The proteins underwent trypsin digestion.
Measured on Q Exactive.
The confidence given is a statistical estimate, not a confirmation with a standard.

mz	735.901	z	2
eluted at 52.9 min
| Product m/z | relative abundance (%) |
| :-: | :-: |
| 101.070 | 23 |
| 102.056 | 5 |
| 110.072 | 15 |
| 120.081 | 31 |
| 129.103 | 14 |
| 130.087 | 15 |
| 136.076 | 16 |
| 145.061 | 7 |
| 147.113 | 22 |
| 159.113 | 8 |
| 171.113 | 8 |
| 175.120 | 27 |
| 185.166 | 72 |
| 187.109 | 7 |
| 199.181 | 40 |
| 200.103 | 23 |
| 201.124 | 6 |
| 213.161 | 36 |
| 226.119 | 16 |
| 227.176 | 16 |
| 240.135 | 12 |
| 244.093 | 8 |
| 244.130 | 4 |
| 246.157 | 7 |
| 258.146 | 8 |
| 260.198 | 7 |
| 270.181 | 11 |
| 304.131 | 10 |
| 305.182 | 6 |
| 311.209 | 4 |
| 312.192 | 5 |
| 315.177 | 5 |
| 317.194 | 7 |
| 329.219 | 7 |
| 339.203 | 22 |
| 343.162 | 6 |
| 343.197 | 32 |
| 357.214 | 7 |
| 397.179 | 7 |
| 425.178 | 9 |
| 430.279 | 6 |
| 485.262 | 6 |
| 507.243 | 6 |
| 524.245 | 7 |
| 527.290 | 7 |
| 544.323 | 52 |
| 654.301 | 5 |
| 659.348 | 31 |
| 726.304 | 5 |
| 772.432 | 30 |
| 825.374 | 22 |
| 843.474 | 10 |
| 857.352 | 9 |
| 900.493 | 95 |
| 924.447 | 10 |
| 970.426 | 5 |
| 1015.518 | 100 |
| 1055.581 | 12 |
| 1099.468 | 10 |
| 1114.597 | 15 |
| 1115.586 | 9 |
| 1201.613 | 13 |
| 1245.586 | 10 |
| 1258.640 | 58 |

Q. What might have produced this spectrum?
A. VLGSVDGAIDNLAAR (0.99)

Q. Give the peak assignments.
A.
  175.120 y1+
  246.157 y2+
  317.194 y3+
  430.279 y4+
  544.323 y5+
  659.348 y6+
  772.432 y7+
  843.474 y8+
  900.493 y9+
  1015.518 y10+
  1114.597 y11+
  1201.613 y12+
  1258.640 y13+
  213.161 b2+
  270.181 b3+
  357.214 b4+
  527.290 y5-NH3+
  339.203 b4-H2O+
  185.166 a2+
  329.219 a4+
  145.061 internal GS
  159.113 internal SV-CO
  171.113 internal LG
  187.109 internal SV
  226.119 internal GSV-H2O
  240.135 internal LGS-H2O
  244.093 internal DGA
  244.130 internal GSV
  258.146 internal LGS
  343.162 internal IDN
Probably mixed in: IISSFVGNFSDSAK, 2+, precursor 736.38. Ions: y1+ 147.113, b2+ 227.176, y3+ 305.182, y5+ 507.243, y8+ 825.374, y9+ 924.447